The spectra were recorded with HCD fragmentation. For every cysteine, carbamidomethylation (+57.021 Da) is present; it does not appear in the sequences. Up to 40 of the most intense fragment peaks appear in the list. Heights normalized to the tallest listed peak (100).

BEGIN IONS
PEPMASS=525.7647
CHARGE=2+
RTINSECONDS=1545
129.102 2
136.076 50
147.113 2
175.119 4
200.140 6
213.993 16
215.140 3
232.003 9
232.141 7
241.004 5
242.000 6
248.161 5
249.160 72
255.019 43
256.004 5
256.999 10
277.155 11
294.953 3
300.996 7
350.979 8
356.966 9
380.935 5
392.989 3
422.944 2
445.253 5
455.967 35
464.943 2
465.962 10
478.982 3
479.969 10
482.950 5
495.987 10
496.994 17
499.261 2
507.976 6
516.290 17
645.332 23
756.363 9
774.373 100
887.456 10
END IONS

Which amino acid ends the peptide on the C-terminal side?
Arginine, written R.

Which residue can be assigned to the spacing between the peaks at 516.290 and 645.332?
It works out to 129.042, which fits glutamate (E) (residue mass 129.043).

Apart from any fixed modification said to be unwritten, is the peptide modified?
No modifications to list.

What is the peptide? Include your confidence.
YIEEANVGR
P(correct): 99%

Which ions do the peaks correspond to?
136.076 [immonium Y]; 175.119 [y1]; 232.141 [y2]; 249.160 [a2]; 277.155 [b2]; 445.253 [y4]; 499.261 [y5-17]; 516.290 [y5]; 645.332 [y6]; 756.363 [y7-18]; 774.373 [y7]; 887.456 [y8]

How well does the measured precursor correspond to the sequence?
The error is +0.6 ppm, given a calculated m/z of 525.7644.